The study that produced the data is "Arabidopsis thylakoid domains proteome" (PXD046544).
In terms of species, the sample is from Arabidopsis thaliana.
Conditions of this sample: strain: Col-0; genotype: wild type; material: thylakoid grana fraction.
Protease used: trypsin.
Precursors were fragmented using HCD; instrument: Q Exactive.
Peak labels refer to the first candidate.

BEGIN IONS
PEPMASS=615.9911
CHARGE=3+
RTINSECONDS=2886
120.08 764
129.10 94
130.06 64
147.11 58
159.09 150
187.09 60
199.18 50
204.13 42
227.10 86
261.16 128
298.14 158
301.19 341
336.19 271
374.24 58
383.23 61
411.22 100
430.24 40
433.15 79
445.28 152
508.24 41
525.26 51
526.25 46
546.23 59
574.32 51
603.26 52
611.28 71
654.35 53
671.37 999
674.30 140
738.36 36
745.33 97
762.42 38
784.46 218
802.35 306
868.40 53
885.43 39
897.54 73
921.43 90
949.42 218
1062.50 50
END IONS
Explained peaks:
120.08: immonium F
129.10: y1-H2O
147.11: y1
159.09: immonium W
187.09: a1
227.10: internal PE
261.16: y2
298.14: internal PEA
336.19: y6++
374.24: y3
411.22: internal IPEA
433.15: b3
445.28: y4
525.26: internal PEALN
546.23: b4
574.32: y5
603.26: b5
654.35: y6-NH3
671.37: y6
674.30: b6
738.36: b8-CH4SO
745.33: b7
784.46: y7
802.35: b8
885.43: b9-CH4SO
897.54: y8
921.43: a9
949.42: b9
1062.50: b10
Candidate sequences:
* (fo)-WAM(ox)LGAAGFIIPEALNK (uncertain)
* (fo)-W(ox)AMLGAAGFIIPEALNK (outside chance)
Positional isomers that this scan does not fully resolve.
Observed mass: 1844.951 Da